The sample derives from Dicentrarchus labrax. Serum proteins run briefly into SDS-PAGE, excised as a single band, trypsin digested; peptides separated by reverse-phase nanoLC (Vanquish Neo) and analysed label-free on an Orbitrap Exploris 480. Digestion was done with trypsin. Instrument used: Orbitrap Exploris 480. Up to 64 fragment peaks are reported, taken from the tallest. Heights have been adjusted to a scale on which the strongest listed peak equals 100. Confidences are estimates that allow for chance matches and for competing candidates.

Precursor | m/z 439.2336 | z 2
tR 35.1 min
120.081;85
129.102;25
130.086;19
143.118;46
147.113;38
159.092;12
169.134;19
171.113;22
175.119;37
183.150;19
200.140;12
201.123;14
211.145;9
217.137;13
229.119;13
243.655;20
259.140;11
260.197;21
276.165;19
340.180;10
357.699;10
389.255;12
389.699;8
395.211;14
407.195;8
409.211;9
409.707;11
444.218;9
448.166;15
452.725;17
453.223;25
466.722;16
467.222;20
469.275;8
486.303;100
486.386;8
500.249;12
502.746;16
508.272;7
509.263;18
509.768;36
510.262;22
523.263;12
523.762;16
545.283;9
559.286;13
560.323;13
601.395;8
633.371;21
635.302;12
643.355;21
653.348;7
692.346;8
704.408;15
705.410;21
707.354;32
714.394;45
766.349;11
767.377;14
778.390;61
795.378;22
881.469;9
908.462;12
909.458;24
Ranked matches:
- VAM(+15.99)NWLK (confidence 99%)
Chemical formula: C40H64N10O10S; Calculated mass: 876.4528 Da; Precursor mass error: -0.1 ppm; Bond coverage: 5 of 6; Measured neutral mass: 876.453 Da
Assignments:
y1-18: 129.102
y1-17: 130.086
a2: 143.118
y1: 147.113
W immonium: 159.092
b2: 171.113
y2: 260.197
y6-64^2: 357.699
y6^2: 389.699
internal M(+15.99)NW: 448.166
y4: 560.323
y5-64: 643.355
y5: 707.354
y6-64: 714.394
y6: 778.390